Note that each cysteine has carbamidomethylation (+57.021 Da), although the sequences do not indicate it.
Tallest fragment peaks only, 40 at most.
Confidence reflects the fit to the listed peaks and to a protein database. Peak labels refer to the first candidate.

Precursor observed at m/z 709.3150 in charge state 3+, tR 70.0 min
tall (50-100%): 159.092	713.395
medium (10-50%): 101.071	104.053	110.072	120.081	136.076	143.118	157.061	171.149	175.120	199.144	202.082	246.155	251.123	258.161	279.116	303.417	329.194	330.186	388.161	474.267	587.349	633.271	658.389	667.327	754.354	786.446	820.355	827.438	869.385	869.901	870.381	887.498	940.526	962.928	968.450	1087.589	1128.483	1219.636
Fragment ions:
y1 175.12
y5 667.33
y6 754.35
y7 869.39
y8 968.45
y9 1128.48
y10(2+) 633.27
y14(2+) 820.36
y15(2+) 869.90
y16(2+) 962.93
b2 202.08
b3 388.16
imm. M 104.05
imm. H 110.07
imm. Y 136.08
imm. W 159.09
Best match: SNWVMTAAHCVDSPMTYR
Estimated confidence: 0.99
Mods: only the fixed ones
Calculated mass: 2124.9180 Da
Error: +2.5 ppm
Bonds covered: 10 of 17
Taxon: Mus musculus
Neutral mass: 2124.923 Da
Residues the ladder does not order: S1-N2, M5-A8, P14-Y17
Apparently also in the isolation window: ADQEDMAQYSVTQAIVEAR (3+), giving y2 246.16, y4 474.27, y5 587.35, y6 658.39, y7 786.45, y8 887.50

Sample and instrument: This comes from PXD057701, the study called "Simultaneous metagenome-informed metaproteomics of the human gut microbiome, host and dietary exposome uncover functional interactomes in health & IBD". Species in the dataset: Homo sapiens and Mus musculus. Proteolysis: trypsin. Precursors were fragmented using HCD.